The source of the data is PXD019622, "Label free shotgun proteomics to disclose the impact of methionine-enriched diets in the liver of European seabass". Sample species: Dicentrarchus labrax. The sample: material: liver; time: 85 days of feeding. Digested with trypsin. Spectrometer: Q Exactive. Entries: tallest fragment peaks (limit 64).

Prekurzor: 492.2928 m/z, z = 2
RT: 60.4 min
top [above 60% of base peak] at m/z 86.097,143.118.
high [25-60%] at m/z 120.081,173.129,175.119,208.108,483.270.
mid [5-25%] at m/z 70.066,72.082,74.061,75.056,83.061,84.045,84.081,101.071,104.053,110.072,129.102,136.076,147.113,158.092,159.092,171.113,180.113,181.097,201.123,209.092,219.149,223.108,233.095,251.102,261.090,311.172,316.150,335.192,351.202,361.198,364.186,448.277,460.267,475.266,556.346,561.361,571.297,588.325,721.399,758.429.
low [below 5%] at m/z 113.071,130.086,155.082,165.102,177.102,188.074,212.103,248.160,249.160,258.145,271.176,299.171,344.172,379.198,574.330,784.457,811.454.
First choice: KPGLQVWR
P(correct): 0.99
Modifications: none
Formula: C46H74N14O10
Bonds covered: 5 of 7
Stretches of unproven order: K1-P2, G3-L4
Matched peaks: 175.12 [y1]; 361.20 [y2]; 460.27 [y3]; 588.33 [y4]; 758.43 [y6]; 158.09 [y1-17]; 344.17 [y2-17]; 571.30 [y4-17]; 299.17 [internal GLQ]; 70.07 [Imm-P]; 72.08 [Imm-V]; 84.05 [Imm-Q-17]; 84.08 [Imm-K-17]; 86.10 [Imm-L/I]; 101.07 [Imm-Q]; 159.09 [Imm-W]